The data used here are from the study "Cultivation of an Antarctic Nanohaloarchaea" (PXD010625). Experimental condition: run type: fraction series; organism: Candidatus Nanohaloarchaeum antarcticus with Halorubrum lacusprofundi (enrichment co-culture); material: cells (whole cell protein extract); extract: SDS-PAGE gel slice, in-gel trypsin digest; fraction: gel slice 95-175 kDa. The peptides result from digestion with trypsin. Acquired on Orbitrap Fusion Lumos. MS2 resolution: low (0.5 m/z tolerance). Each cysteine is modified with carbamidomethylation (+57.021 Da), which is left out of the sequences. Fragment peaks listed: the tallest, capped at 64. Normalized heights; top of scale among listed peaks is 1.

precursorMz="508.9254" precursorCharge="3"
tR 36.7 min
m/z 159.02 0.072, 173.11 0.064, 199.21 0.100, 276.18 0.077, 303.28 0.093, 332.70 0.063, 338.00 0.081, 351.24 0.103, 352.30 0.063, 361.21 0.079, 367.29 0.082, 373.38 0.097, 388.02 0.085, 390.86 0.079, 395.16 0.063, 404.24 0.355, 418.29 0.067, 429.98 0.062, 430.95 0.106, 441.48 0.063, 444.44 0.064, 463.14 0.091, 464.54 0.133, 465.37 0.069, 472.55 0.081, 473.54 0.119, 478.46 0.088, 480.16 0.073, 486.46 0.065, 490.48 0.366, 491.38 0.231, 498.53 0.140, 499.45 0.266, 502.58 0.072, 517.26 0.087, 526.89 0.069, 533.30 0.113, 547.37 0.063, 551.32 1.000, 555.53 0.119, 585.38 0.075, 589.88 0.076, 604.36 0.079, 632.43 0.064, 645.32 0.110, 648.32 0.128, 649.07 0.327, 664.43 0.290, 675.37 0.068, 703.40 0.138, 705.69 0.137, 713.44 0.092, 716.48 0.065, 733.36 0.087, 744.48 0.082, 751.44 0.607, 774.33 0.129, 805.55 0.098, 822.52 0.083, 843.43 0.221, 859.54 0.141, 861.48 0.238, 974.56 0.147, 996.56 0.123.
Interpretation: VKECWASLFTQR
How sure: secure
Molecular formula: C68H105N19O19S | Theoretical neutral mass: 1523.7555 Da | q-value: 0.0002 | Observed mass: 1523.754 Da
What each peak is: imm. W 159.02, y4++ 276.18, y2 303.28, y5++ 332.70, y6-H2O++ 367.29, b6++ 388.02, y3 404.24, b4 517.26, y4-H2O 533.30, y4 551.32, y10++ 649.07, y5 664.43, a5 675.37, b5 703.40, y11++ 713.44, y6 751.44, b6 774.33, y7 822.52, b7-H2O 843.43, b7 861.48, b8 974.56